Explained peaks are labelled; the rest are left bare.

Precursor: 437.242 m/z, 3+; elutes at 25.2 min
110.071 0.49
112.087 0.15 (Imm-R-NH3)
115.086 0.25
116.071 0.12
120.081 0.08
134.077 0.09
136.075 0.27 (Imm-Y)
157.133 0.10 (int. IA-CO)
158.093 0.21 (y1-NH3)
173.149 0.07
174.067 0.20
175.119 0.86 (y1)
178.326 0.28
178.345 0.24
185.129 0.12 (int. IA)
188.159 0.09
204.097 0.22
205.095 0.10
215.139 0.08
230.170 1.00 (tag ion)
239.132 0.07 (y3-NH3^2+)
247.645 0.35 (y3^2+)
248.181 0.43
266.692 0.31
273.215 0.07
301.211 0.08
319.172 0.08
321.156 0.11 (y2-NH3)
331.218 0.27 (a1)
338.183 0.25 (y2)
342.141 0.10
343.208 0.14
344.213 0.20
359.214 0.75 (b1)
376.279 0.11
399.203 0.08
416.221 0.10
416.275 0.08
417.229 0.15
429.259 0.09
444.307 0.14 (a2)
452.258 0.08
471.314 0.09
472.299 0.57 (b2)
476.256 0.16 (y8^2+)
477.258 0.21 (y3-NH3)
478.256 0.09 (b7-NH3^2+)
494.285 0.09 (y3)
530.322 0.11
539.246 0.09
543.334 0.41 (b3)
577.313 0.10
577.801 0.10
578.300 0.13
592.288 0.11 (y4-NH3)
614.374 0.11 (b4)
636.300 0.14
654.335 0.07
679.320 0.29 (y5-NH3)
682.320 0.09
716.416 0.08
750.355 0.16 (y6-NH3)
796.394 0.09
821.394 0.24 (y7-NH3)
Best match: (+229.16)-EIAASDRYR 99%
Modifications: a TMT 6/10/11-plex tag on the N-terminus
Calculated mass: 1308.6989 Da
Cleavages seen: 7 of 8
Protein's organism: Homo sapiens
Measured neutral mass: 1308.704 Da
Stretches of unproven order: S5-D6

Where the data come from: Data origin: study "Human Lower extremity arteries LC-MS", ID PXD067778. The sample analysed here came from Homo sapiens. The sample: material: lower extremity artery. The protease used was trypsin. How were the spectra acquired? On TripleTOF 5600, using HCD.